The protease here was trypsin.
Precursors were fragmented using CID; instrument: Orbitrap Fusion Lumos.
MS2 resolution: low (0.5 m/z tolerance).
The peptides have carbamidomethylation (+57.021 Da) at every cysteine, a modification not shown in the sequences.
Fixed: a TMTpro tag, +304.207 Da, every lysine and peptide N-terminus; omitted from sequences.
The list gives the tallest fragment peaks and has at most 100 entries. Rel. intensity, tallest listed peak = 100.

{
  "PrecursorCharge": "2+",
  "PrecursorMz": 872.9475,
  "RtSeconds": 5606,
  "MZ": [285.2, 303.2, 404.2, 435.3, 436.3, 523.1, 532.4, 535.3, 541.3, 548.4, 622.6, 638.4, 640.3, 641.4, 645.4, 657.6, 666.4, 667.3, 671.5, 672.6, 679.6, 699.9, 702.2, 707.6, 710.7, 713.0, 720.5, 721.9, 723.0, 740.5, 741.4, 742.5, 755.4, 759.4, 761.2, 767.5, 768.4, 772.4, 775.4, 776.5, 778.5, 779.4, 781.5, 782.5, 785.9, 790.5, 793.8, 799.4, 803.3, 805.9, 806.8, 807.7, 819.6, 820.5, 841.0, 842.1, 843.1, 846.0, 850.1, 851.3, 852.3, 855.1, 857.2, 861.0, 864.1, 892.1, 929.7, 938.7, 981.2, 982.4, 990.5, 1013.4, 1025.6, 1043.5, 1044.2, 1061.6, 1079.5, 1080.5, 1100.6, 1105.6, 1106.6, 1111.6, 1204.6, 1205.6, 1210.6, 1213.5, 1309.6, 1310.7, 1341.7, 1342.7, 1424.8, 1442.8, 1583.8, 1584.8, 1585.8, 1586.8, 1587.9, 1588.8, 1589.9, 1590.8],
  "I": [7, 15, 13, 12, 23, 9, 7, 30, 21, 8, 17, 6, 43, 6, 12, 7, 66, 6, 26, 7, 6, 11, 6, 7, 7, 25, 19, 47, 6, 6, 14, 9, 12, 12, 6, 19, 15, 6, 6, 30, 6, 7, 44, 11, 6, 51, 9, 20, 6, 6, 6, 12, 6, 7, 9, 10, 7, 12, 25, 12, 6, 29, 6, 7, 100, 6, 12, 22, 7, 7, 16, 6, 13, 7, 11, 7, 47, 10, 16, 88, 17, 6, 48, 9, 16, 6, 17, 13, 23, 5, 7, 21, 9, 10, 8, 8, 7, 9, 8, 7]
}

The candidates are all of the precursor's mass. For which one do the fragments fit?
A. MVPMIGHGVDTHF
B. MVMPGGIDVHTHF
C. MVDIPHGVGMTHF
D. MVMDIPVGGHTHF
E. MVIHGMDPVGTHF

B
b and y ions that find a matching peak: 13 for A, 21 for B, 14 for C, 17 for D and 15 for E.

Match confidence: 99%
Explained peaks:
mz,ion
303.2,y2
404.2,y3
541.3,y4
640.3,y5
755.4,y6
982.4,y9
1079.5,y10
1210.6,y11
1309.6,y12
436.3,b1
535.3,b2
666.4,b3
820.5,b5
990.5,b7
1105.6,b8
1204.6,b9
1341.7,b10
671.5,b10(2+)
1442.8,b11
721.9,b11(2+)
790.5,b12(2+)
285.2,y2-18
1061.6,y10-18
1424.8,b11-18
638.4,a3
864.1,p-18(2+)
641.4,y5 iso1
667.3,b3 iso1
1080.5,y10 iso1
1106.6,b8 iso1
1205.6,b9 iso1
1310.7,y12 iso1
1342.7,b10 iso1